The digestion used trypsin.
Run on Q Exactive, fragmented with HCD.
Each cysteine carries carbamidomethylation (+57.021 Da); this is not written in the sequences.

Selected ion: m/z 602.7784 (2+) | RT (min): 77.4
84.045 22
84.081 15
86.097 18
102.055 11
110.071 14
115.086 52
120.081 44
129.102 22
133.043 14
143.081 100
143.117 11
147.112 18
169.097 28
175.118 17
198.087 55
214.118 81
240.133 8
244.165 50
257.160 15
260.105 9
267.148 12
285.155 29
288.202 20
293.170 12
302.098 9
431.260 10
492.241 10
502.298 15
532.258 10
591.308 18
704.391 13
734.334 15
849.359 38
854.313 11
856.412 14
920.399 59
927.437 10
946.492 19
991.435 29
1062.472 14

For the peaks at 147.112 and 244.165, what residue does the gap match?
The gap comes to 97.053. The residue that fits is proline (P), residue mass 97.053.

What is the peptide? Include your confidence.
AAAAADDM(ox)DLPK (near certain, 99%)

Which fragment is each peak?
143.08  b2
214.12  b3
920.40  y8
115.09  a2
244.17  y2
849.36  y7
285.16  b4
991.44  y9
129.10  y1-H2O
86.10  immonium L/I
147.11  y1
734.33  y6
257.16  a4
84.08  immonium K-NH3
1062.47  y10
927.44  y9-CH4SO
302.10  ADD internal
Likely also present: VCNQIVSTER (2+, m/z 603.30): y1 175.12, b2 260.11, y4 492.24, y5 591.31, y6 704.39, y8 946.49